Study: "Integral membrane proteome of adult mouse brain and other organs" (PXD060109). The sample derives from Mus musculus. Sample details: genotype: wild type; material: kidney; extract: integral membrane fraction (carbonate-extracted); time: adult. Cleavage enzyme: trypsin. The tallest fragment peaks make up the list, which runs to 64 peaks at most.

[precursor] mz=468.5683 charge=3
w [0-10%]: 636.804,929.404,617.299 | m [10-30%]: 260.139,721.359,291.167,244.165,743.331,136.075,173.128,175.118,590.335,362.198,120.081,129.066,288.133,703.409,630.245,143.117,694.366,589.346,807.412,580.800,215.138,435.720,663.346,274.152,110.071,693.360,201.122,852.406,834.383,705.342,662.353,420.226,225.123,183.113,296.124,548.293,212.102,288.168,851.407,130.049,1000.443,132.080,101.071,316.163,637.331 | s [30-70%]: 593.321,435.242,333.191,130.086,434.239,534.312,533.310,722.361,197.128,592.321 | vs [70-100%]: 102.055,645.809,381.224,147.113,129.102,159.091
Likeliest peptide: LGGDREDLWAGSK (near certain)
Modifications: none | Elemental formula: C60H94N18O21 | Theoretical neutral mass: 1402.6841 Da | Precursor error: -0.7 ppm | Intensity explained: 36% | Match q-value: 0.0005 | Source protein: Melanoma inhibitory activity protein 2 (Mia2, Q91ZV0) | Organism: Mus musculus | Residues whose order the peaks leave open: G3-D7, G11-S12
Fragment annotation: 102.055 is Imm-E; 645.809 is y12++; 147.113 is y1; 129.102 is y1-H2O; 159.091 is Imm-W; 130.086 is y1-NH3; 291.167 is y3; 743.331 is b7; 362.198 is y4; 143.117 is a2; 548.293 is y5; 636.804 is y12-H2O++; 617.299 is y11++